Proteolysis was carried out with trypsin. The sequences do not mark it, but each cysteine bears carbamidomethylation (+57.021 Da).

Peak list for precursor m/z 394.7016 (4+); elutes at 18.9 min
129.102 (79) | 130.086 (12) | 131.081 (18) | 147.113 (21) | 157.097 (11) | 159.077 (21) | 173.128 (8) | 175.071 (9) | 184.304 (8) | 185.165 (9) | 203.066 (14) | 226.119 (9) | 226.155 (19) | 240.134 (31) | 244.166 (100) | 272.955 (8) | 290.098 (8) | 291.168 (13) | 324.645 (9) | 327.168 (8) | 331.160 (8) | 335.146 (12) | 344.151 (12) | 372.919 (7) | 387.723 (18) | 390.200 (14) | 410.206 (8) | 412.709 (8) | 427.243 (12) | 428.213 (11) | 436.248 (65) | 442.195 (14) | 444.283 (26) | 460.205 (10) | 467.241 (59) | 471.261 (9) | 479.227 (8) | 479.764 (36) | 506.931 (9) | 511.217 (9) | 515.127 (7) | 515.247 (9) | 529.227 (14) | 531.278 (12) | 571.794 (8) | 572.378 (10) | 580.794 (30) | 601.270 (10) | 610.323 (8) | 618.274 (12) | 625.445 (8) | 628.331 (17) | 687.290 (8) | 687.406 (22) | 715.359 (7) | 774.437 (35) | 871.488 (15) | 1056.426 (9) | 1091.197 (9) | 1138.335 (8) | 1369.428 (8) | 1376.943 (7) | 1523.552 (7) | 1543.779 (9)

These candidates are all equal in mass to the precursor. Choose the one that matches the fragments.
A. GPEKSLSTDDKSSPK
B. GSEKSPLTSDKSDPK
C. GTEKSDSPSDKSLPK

C. Matches among the b and y ions: 3 for A, 3 for B and 15 for C.

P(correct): 99%
Interpreted peaks: 129.102 -> y1-H2O; 130.086 -> y1-NH3; 131.081 -> a2; 147.113 -> y1; 159.077 -> b2; 175.071 -> int. SD-CO; 203.066 -> int. SD; 226.155 -> y2-H2O; 244.166 -> y2; 290.098 -> int. SDS; 291.168 -> y8^3+; 331.160 -> int. KSD; 344.151 -> b7-H2O^2+; 387.723 -> y7^2+; 390.200 -> p-H2O^4+; 427.243 -> y8-H2O^2+; 428.213 -> int. PSDK; 436.248 -> y8^2+; 444.283 -> y4; 460.205 -> int. EKSD; 479.764 -> y9^2+; 506.931 -> y14^3+; 515.247 -> int. PSDKS; 571.794 -> y11-H2O^2+; 572.378 -> y5; 580.794 -> y11^2+; 601.270 -> b12-H2O^2+; 618.274 -> b6; 628.331 -> int. PSDKSL; 687.290 -> b7-H2O; 687.406 -> y6; 774.437 -> y7; 871.488 -> y8